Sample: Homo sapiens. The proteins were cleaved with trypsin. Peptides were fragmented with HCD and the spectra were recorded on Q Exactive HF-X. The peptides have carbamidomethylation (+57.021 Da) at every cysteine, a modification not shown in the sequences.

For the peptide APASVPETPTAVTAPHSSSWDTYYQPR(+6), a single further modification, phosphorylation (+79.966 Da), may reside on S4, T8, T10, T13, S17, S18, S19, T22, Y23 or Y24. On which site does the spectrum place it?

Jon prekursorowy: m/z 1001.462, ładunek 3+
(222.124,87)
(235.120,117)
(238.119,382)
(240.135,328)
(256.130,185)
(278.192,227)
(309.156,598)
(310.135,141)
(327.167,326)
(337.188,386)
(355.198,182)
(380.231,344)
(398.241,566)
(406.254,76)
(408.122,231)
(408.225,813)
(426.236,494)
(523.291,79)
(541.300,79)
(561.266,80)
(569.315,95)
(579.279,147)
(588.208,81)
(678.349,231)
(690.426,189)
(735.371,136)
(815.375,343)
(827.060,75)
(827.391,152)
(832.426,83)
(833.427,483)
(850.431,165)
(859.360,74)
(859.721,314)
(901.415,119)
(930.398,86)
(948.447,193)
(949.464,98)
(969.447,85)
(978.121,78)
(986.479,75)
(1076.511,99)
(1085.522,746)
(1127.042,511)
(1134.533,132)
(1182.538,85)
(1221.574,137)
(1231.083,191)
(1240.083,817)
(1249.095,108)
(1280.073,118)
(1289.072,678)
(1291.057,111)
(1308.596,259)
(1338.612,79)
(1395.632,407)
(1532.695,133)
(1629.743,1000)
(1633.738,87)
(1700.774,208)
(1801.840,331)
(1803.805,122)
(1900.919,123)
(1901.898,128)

b9 at 930.398 and y19^2 at 1085.522 will fit T8 but will not fit T10. T8 fits b4 at 327.167, b5 at 426.236 and y22^2 at 1289.072; the alternative, S4, fails to. y19^2 at 1085.522, y15 at 1801.840 and y16 at 1900.919: consistent with T8, not with T13. The site is T8, and the peptide is written APASVPET(ph)PTAVTAPHSSSWDTYYQPR(+6).

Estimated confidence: 0.98
Peak assignments:
222.124  b3-H2O
235.120  PH internal
238.119  PAS-H2O internal
240.135  b3
256.130  PAS internal
278.192  y2
309.156  b4-H2O
327.167  b4
355.198  PASV internal
398.241  a5
406.254  y3
408.225  b5-H2O
426.236  b5
523.291  b6
541.300  PTAVTA internal
569.315  y4
735.371  b8-H3PO4
815.375  y13^2
832.426  b9-H3PO4
833.427  y6
901.415  y15^2
930.398  b9
948.447  y7
986.479  y17^2
1076.511  y19-H2O^2
1085.522  y19^2
1127.042  y20-H3PO4^2
1134.533  y8
1221.574  y9
1240.083  y22-H3PO4^2
1280.073  y22-H2O^2
1289.072  y22^2
1308.596  y10
1338.612  y23^2
1395.632  y11
1532.695  y12
1629.743  y13
1700.774  y14
1801.840  y15
1900.919  y16